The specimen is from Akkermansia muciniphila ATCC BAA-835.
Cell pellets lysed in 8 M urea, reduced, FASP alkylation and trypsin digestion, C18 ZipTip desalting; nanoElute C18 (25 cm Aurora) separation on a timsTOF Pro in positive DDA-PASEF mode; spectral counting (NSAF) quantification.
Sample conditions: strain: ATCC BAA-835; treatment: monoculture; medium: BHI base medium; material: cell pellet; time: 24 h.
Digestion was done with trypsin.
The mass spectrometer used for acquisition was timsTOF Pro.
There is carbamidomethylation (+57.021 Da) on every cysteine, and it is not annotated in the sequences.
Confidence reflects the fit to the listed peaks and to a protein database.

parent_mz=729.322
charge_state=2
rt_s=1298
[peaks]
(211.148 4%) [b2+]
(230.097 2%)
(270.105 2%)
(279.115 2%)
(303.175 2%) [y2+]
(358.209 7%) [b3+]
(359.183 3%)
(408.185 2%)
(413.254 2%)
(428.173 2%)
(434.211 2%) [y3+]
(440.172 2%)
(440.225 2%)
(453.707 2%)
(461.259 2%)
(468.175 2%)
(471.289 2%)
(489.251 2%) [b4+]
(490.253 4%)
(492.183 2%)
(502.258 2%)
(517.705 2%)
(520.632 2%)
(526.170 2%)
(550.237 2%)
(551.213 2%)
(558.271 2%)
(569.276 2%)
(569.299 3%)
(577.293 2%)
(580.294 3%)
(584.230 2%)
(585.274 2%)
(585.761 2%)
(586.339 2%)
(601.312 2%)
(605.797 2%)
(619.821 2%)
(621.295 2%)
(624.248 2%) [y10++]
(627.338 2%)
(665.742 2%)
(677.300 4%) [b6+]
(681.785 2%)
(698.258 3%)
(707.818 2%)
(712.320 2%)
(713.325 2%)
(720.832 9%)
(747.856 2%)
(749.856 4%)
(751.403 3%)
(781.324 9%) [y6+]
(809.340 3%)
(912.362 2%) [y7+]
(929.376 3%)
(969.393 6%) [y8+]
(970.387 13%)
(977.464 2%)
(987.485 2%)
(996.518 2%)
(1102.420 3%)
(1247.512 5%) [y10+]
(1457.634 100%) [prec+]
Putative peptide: PIFMGMMTDMQR
ID confidence: 90%
Molecular formula: C61H100N16O17S4; Matched intensity: 53%; Protein's organism: Akkermansia muciniphila; Termini: one end was not made by the enzyme; Residues whose order the peaks leave open: P1-I2, M7-D9, Q11-R12